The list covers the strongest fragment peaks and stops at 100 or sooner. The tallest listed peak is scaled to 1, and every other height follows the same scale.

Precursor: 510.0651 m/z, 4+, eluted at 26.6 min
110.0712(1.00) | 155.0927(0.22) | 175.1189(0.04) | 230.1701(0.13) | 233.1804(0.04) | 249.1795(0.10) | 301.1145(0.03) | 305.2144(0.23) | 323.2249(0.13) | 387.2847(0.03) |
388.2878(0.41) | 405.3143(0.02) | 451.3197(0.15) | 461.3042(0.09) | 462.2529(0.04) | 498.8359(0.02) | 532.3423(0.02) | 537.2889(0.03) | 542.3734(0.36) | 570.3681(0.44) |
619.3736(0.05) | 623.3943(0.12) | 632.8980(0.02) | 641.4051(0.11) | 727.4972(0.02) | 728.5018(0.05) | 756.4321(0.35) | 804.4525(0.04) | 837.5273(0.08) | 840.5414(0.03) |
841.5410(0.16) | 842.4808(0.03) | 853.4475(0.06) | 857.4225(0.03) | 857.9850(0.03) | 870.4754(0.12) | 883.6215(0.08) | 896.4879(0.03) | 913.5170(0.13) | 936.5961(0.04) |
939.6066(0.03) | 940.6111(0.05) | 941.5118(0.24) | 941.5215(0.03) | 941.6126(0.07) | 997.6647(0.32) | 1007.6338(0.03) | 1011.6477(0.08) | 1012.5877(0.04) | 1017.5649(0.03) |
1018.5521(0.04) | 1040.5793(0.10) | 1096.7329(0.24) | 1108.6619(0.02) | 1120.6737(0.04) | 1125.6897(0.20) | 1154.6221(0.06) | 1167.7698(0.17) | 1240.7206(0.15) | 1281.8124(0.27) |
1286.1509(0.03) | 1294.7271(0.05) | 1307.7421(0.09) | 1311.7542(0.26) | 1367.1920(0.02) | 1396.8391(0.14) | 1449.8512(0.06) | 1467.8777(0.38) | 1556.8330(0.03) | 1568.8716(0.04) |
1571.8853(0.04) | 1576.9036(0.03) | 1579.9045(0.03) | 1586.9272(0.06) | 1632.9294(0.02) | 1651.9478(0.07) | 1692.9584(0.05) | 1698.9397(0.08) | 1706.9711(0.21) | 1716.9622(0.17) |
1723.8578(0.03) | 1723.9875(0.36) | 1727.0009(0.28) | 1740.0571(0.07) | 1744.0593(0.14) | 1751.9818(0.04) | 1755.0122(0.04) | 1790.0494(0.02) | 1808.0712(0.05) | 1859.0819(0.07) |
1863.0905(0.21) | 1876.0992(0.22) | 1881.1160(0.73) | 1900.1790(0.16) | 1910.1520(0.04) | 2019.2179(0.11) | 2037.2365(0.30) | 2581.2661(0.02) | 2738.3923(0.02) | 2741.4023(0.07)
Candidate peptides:
* HK[TMTpro]ADNAVNK[TMTpro]K[TMTpro] - 99%
PTMs: a TMTpro tag on K2, a TMTpro tag on K9 and a TMTpro tag on K10 | Precursor error: +0.0 ppm | Bonds covered: 9 of 9 | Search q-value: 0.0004
Fragment assignments:
  110.0712 Imm-H
  301.1145 int. ADN
  305.2144 tag ion
  451.3197 y1+
  462.2529 b6-H2O++
  542.3734 a2+
  570.3681 b2+
  619.3736 int. K[TMTpro]AD
  623.3943 b3-H2O+
  632.8980 y6-NH3++
  641.4051 b3+
  756.4321 b4+
  842.4808 a5+
  853.4475 b5-NH3+
  870.4754 b5+
  883.6215 y2+
  913.5170 a6+
  941.5118 b6+
  997.6647 y3+
  1012.5877 a7+
  1040.5793 b7+
  1096.7329 y4+
  1154.6221 b8+
  1167.7698 y5+
  1281.8124 y6+
  1396.8391 y7+
  1467.8777 y8+
  1586.9272 b9+
  1900.1790 y9+
  2037.2365 precursor+

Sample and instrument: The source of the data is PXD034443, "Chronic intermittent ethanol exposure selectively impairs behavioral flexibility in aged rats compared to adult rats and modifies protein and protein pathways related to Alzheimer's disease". Organism: Rattus norvegicus. Conditions of this sample: material: hippocampus; time: young adult (8 weeks old at start); tmt mix: ethanol gavage and water gavage rats; fraction: 8. The digesting enzyme was trypsin. Data were collected on Q Exactive HF.